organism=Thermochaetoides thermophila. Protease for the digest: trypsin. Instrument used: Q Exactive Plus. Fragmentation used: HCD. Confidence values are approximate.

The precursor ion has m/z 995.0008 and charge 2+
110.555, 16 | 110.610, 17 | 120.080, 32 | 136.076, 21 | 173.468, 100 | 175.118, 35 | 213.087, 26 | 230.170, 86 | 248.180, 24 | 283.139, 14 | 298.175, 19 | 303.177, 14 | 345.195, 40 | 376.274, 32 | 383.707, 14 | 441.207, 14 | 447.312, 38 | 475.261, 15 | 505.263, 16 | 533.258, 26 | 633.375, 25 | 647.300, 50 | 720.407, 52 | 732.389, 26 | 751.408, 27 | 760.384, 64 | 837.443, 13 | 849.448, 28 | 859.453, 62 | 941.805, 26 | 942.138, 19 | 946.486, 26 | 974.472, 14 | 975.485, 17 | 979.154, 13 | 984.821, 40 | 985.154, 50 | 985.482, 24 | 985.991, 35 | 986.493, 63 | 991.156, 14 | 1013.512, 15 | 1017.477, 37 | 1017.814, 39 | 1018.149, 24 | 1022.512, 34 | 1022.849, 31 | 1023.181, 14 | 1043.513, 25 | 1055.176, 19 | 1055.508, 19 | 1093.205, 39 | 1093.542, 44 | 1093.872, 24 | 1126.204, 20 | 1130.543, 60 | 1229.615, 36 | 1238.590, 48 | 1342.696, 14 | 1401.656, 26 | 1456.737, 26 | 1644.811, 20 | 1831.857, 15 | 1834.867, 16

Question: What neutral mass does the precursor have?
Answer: Subtract 1.00728 from the m/z and multiply the result by 2: 1987.987 Da.

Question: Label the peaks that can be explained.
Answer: intact tag = 230.170, b(5) = 760.384, prec-NH3++ = 986.493, b(6) = 859.453, y(9) = 1130.543, b(4) = 647.300, b(9) = 1238.590, b(1) = 345.195, y(10) = 1229.615, y(1) = 175.118, prec-H2O++ = 985.991, y(6) = 751.408, y(12) = 1456.737, a(5) = 732.389, b(7) = 946.486, b(3) = 533.258, b(10) = 1401.656, y(8) = 1043.513, imm. Y = 136.076, y(14) = 1644.811, a(3) = 505.263, y(4) = 475.261, y(2) = 303.177, y(11) = 1342.696

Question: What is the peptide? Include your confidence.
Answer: [TMT6plex]-DGMNLVSYEYIATQR
ID confidence: very strong
Other possibilities: -

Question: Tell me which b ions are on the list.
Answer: b1, b3, b4, b5, b6, b7, b9 and b10.

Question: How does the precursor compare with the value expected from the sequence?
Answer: The calculated m/z comes out at 995.0011, for an error of -0.3 ppm.

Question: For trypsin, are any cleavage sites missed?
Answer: Zero missed sites.